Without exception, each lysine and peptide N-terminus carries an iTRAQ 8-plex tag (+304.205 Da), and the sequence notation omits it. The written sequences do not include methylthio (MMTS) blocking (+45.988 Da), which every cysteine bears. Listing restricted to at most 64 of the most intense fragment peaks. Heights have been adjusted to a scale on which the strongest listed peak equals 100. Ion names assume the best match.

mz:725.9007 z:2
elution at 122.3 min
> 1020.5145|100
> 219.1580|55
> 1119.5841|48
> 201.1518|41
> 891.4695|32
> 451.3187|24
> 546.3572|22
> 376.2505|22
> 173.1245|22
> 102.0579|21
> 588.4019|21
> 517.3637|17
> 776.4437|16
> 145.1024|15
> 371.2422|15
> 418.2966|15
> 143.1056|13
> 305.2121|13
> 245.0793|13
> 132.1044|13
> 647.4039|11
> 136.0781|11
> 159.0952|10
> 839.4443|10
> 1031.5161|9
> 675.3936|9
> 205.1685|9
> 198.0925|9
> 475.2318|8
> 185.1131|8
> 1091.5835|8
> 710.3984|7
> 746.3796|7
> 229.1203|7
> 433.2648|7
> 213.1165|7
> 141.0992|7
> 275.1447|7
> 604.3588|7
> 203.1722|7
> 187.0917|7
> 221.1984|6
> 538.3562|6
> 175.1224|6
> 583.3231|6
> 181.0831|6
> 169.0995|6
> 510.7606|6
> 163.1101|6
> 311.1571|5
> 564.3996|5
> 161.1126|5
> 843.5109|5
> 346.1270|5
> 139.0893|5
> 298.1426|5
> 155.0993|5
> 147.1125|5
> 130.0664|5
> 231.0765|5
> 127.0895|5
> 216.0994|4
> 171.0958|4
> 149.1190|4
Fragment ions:
- 132.1044: y1
- 305.2121: whole tag
- 346.1270: int(TED)
- 376.2505: b1
- 433.2648: b2
- 546.3572: b3
- 647.4039: b4
- 776.4437: b5
- 891.4695: b6
- 1020.5145: b7
- 1091.5835: a8
- 1119.5841: b8
Candidate: AGLTEDEVLSL (0.99)
Precursor mass error: -0.1 ppm
Share of listed intensity explained: 36%
Source protein: cysteine--tRNA ligase (LLUT_LOCUS1362, A0AAV1VTS1)
Neutral mass: 1449.787 Da
Termini: one end was not made by the enzyme

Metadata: Organisms in this study: Lupinus albus and Lupinus mutabilis. Sample conditions: material: embryonic axes; time: 96 h in vitro culture; medium: Heller medium. The proteins underwent trypsin digestion. The peptides were measured on Q Exactive.